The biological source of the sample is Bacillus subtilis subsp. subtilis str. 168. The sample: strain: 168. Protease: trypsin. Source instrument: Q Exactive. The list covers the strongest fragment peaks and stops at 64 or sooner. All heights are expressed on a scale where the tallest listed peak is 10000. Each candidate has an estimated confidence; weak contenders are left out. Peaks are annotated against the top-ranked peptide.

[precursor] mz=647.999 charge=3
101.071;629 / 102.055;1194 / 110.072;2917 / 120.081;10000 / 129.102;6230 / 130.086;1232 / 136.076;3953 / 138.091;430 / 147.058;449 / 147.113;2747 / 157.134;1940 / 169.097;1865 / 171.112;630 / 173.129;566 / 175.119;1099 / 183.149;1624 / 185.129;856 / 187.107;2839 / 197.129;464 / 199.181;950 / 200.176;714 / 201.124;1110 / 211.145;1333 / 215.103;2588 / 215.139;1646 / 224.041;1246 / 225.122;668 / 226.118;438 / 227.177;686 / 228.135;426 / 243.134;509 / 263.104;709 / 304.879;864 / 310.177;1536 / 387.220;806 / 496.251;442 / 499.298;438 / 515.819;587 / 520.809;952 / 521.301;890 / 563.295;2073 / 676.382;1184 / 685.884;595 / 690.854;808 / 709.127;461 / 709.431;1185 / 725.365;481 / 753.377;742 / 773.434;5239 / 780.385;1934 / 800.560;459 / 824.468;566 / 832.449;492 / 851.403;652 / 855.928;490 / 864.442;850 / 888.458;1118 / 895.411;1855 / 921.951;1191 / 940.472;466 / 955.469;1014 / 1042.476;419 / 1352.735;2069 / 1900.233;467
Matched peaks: {"y1": 175.12, "y4": 563.30, "y5": 676.38, "y6": 773.43, "y6(2+)": 387.22, "y7": 888.46, "y11(2+)": 690.85, "y14(2+)": 864.44, "y15(2+)": 921.95, "b2": 215.10, "y4-64": 499.30, "y6-64": 709.43, "y14-64(2+)": 832.45, "y14-17(2+)": 855.93, "a2": 187.11, "imm(Q)": 101.07, "imm(H)": 110.07, "imm(F)": 120.08}
Sequence: VDSFLNHQIDPLLM[+15.9949]QR - 0.99
PTMs: oxidation on M14 | Formula: C85H136N24O26S | Monoisotopic mass: 1940.9778 Da | Explained intensity: 41% | Cleavages seen: 8 of 15 | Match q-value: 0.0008 | Organism: Bacillus subtilis | Observed mass: 1940.975 Da